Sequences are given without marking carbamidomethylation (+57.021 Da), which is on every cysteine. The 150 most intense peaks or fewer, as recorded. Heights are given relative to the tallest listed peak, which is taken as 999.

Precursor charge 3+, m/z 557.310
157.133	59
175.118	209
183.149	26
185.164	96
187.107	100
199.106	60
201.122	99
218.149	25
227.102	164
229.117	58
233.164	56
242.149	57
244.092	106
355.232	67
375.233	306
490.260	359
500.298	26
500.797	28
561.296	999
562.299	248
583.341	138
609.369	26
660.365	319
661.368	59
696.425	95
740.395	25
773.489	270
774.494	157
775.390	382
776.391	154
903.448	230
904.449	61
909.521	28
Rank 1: QLLVELAGADVADTVR
ID confidence: 0.99
Modifications: none
Molecular formula: C72H124N20O25
Monoisotopic mass: 1668.9046 Da
Explained intensity: 78%
Cleavages seen: 11 of 15
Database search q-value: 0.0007
Order taken from the database: Q1-L2, V4-E5, G8-A9, T14-V15
Annotation: 175.118 (y1), 201.122 (int. TV), 229.117 (int. VE), 242.149 (b2), 244.092 (int. GAD), 355.232 (b3), 375.233 (y3), 490.260 (y4), 561.296 (y5), 562.299 (y5 isotope), 583.341 (b5), 660.365 (y6), 661.368 (y6 isotope), 696.425 (b6), 775.390 (y7), 776.391 (y7 isotope), 903.448 (y9), 904.449 (y9 isotope)

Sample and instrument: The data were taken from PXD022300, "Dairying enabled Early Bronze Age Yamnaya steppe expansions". Sample conditions: organism: Homo sapiens; material: dental calculus (ancient). Proteins were cut into peptides with trypsin. Source instrument: Q Exactive HF.